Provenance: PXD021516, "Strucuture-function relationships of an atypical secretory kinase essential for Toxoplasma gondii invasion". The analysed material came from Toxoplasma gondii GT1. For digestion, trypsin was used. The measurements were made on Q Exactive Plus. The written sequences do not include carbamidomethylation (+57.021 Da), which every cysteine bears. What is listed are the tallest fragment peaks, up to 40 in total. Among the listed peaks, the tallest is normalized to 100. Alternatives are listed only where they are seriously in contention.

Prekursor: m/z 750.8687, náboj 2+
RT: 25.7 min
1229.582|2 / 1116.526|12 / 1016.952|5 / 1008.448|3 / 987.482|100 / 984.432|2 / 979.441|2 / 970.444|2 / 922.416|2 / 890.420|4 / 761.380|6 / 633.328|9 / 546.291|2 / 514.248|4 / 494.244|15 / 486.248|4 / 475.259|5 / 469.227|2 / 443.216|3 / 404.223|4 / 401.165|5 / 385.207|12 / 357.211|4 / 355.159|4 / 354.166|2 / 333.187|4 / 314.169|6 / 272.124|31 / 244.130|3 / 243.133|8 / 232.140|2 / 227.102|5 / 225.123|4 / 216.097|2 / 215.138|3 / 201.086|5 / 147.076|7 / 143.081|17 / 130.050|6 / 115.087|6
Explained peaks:
232.140	y2 +GR
333.187	y3 +T
404.223	y4 +A
475.259	y5 +A
546.291	y6 +A
633.328	y7 +S
761.380	y8 +Q
890.420	y9 +E
987.482	y10 +P
494.244	y10^2
1116.526	y11 +E
143.081	b2 +AA
272.124	b3 +E
385.207	b4 +L
514.248	b5 +E
970.444	y10-NH3
1008.448	b10-H2O
115.087	a2
244.130	a3
357.211	a4
201.086	internal-AE
215.138	internal-EL-CO
216.097	internal-QS
225.123	internal-EL-H2O
227.102	internal-EP
243.133	internal-EL
314.169	internal-AEL
355.159	internal-PEQ
469.227	internal-ELEP
First choice: AAELEPEQSAAATGR
Confidence: very high, 99%
Mods: none; Intensity explained: 88%; Bonds covered: 12 of 14; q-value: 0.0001; Taxon: Toxoplasma gondii; Neutral mass: 1499.723 Da